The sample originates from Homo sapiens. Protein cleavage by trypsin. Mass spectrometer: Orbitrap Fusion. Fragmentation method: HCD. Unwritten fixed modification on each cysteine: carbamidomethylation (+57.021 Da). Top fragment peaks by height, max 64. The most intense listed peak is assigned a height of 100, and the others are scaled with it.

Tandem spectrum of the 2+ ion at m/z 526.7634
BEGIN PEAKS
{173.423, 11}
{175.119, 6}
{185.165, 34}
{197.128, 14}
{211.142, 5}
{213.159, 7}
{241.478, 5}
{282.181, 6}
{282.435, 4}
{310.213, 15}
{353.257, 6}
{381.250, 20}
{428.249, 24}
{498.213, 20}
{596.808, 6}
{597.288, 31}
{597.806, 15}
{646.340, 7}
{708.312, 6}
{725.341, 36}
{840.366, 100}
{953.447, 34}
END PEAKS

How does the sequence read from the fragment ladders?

Precursor record: m/z 526.7634 | charge 2+ | neutral mass 1051.512 Da.

With water plus a proton (19.018) as the starting point, the y ladder from the C-terminus reads:
y1 175.119: +156.101 = R
y3 498.213: +323.094 = a mass that would fit C(+57.02) + Y
y4 597.288: +99.075 = V
y5 725.341: +128.053 = Q
y6 840.366: +115.025 = D
y7 953.447: +113.081 = L/I
Last y ion to MH+: 99.07 = V

What the steps support is VLDQV[323.094 Da]R; they leave the rest open. Mass does not tell L from I, so L stands for either.

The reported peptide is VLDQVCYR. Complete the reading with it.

Gap 323.094 -> C[+57.0215]Y (323.094)
The whole peptide comes to 1051.512 Da, against 1051.512 measured.

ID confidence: 0.99
Peaks accounted for:
m/z 175.119: y1
m/z 498.213: y3
m/z 597.288: y4
m/z 725.341: y5
m/z 840.366: y6
m/z 953.447: y7
m/z 213.159: b2
m/z 708.312: y5-NH3
m/z 185.165: a2